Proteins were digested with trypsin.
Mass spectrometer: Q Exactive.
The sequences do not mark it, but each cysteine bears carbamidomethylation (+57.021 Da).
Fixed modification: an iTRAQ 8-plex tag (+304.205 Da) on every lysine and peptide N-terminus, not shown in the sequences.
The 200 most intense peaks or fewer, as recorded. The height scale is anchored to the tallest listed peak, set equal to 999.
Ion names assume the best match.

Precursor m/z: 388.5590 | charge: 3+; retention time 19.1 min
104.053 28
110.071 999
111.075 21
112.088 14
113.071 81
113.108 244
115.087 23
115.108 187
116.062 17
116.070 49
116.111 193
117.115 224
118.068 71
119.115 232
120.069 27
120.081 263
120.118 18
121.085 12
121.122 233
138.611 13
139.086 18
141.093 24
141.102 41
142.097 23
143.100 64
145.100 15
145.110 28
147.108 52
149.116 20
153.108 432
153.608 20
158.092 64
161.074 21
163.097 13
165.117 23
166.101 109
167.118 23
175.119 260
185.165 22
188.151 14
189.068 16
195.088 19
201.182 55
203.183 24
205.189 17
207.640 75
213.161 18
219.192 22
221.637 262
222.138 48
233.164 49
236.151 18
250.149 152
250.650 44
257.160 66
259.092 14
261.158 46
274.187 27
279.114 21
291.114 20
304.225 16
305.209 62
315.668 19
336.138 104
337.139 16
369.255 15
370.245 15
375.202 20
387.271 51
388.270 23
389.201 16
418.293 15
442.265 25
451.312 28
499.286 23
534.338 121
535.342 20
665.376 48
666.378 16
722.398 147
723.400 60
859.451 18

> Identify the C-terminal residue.
Residue: arginine (R).

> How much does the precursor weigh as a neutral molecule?
It comes to 1162.655 Da, via (m/z − 1.00728) × 3.

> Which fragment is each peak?
104.053 imm. M, 110.071 imm. H, 111.075 imm. H+i, 112.088 imm. R-NH3, 113.108 tag reporter, 115.108 tag reporter, 116.111 tag reporter, 117.115 tag reporter, 119.115 tag reporter, 120.118 tag reporter, 121.122 tag reporter, 158.092 y1-NH3, 161.074 internal GM-CO, 175.119 y1, 185.165 internal LV-CO, 189.068 internal GM, 213.161 internal LV, 221.637 b1(2+), 222.138 b1(2+)+i, 233.164 internal FL-CO, 250.149 b2(2+), 250.650 b2(2+)+i, 257.160 y2-NH3, 261.158 internal FL, 274.187 y2, 279.114 internal MF, 305.209 whole tag, 315.668 b3(2+), 336.138 internal GMF, 337.139 internal GMF+i, 370.245 y3-NH3, 442.265 b1, 499.286 b2, 534.338 y4, 535.342 y4+i, 665.376 y5, 666.378 y5+i, 722.398 y6, 723.400 y6+i

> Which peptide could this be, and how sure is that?
HGMFLVR - very likely

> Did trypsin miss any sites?
None.

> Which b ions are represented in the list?
b1, b2 and b3.